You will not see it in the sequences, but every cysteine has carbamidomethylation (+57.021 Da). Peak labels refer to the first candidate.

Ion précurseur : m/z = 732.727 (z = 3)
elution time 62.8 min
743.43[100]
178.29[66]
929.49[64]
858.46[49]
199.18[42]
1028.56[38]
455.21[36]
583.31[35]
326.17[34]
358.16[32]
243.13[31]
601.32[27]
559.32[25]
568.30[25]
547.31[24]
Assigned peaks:
mz,ion
243.13,internal EL
326.17,internal PLD
358.16,internal LDE
455.21,internal PLDE
547.31,y5
568.30,internal PLDEL
583.31,b6-H2O
601.32,b6
743.43,y7
858.46,y8
929.49,y9
1028.56,y10
Suggested sequence: IADTSLPLDELVADPVTAVEK (0.90)
Modified residues: none
Calculated mass: 2195.1573 Da
Intensity explained: 79%
Backbone bonds with an ion: 6 of 20
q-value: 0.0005
Source protein: Bifunctional protein PutA (putA, P09546)
Residues: 570-590
Protein's organism: Escherichia coli
Precursor neutral mass: 2195.159 Da

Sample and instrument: Organism: Escherichia coli. Conditions of this sample: run type: fraction series; strain: K12; material: affinity pull-down eluate from cell lysate; genotype: SPA-tagged yacL; treatment: anti-FLAG pull-down, bait YacL; extract: sulfo-SDA crosslinked tryptic peptides, peptide size exclusion fraction; fraction: SEC fraction 06. The sample was digested using trypsin. Instrument for these spectra: Orbitrap Fusion Lumos.